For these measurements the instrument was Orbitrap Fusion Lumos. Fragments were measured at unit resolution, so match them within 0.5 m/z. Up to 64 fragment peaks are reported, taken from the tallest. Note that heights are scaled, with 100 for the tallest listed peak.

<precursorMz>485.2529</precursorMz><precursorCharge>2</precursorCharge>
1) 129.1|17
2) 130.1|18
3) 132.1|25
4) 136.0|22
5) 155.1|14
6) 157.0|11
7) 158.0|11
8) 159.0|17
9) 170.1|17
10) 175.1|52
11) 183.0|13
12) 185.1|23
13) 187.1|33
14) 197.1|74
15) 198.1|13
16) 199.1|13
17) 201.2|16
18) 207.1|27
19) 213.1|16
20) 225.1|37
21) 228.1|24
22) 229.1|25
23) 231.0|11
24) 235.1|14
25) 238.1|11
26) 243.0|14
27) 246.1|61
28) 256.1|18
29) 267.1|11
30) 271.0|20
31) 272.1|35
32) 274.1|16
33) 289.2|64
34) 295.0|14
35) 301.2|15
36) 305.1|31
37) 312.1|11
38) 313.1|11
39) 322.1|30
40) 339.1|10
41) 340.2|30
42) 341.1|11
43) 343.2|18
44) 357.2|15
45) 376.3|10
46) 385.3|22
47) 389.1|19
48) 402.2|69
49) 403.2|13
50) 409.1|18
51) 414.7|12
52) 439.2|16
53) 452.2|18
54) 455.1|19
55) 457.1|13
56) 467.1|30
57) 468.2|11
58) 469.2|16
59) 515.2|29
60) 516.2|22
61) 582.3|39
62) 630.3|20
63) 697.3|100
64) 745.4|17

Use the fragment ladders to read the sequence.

From precursor m/z 485.2529 and charge 2+, the neutral mass comes to 968.491 Da.

The y-ion series, read from the C-terminus, with a start of 19.018 (water plus a proton):
y1 175.1: +156.1 = R
y2 289.2: +114.1 = N
y3 402.2: +113.0 = L/I
y5 630.3: +228.1 = a gap, perhaps D + L/I, or E + V, or M + P, or N + N
y6 745.4: +115.1 = D
Last y -> MH+ (whole peptide): 224.1 = a gap, perhaps H + S

b fragments, read from the N-terminus, starting with one proton (1.007):
b2 225.1: +224.1 = a gap, perhaps H + S
b3 340.2: +115.1 = D
b4 455.1: +114.9 = D

Between the cleavages of b 455.1 and y 402.2, by the precursor mass: 113.2 = L/I

What the steps support is {224.1}DDLLNR; they leave the rest open. Leu and Ile weigh the same, so both are written L.

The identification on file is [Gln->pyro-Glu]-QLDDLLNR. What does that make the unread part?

[Gln->pyro-Glu]-QL accounts for the 224.1 gap (calc. 224.116).
The whole peptide comes to 968.493 Da, against 968.491 measured.

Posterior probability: 0.99
Ions assigned: 197.1 (a2) | 402.2 (y3) | 289.2 (y2) | 175.1 (y1) | 225.1 (b2) | 272.1 (y2-NH3) | 322.1 (b3-H2O) | 340.2 (b3) | 207.1 (b2-H2O) | 630.3 (y5) | 455.1 (b4) | 745.4 (y6) | 403.2 (y3+i) | 312.1 (a3)